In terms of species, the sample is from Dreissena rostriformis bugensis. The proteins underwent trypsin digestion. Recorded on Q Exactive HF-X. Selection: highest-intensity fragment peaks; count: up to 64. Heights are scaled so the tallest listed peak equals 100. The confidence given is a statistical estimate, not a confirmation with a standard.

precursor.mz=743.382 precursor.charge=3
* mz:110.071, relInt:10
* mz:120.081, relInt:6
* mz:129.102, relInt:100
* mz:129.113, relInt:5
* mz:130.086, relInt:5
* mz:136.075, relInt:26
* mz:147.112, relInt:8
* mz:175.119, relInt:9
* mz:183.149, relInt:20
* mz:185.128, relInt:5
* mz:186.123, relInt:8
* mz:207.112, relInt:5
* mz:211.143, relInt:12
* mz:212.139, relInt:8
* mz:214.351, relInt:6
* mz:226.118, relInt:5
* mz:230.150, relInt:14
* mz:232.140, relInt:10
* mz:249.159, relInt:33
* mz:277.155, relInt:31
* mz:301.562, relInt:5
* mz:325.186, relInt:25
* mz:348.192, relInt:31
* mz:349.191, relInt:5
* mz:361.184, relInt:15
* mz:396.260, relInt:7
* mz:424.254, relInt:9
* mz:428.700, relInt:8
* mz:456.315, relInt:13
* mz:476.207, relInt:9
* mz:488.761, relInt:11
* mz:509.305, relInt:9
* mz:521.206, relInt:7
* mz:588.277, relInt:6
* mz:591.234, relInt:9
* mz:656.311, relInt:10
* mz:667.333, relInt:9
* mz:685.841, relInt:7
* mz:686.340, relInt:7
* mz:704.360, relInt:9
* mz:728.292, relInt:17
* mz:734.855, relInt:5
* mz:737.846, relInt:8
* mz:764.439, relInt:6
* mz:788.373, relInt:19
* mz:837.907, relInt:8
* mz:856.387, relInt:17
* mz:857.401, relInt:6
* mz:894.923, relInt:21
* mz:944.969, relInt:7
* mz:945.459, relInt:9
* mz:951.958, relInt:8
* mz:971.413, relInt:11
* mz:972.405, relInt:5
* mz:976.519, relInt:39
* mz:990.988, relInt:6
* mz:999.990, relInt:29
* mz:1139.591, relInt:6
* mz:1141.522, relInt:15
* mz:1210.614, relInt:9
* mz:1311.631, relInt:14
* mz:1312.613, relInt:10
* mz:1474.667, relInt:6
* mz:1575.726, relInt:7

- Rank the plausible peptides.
  TKPLNVTYGLGIDKHDDEGR
Reliability: 0.99

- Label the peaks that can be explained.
  110.071: imm. H
129.113: imm. R
136.075: imm. Y
175.119: y(1)
212.139: b(2)-H2O
230.150: b(2)
232.140: y(2)
325.186: internal PLN
361.184: y(3)
424.254: internal PLNV
428.700: y(7)^2
476.207: y(4)
591.234: y(5)
656.311: y(12)^2
728.292: y(6)
737.846: y(13)^2
788.373: y(14)^2
837.907: y(15)^2
856.387: y(7)
894.923: y(16)^2
971.413: y(8)
990.988: y(18)-H2O^2
999.990: y(18)^2
1141.522: y(10)
1311.631: y(12)
1474.667: y(13)
1575.726: y(14)

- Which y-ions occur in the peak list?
  y1, y2, y3, y4, y5, y6, y7, y8, y10, y12, y13, y14, y15, y16 and y18.

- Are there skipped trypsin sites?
  1, after K14.

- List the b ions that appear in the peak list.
  b2.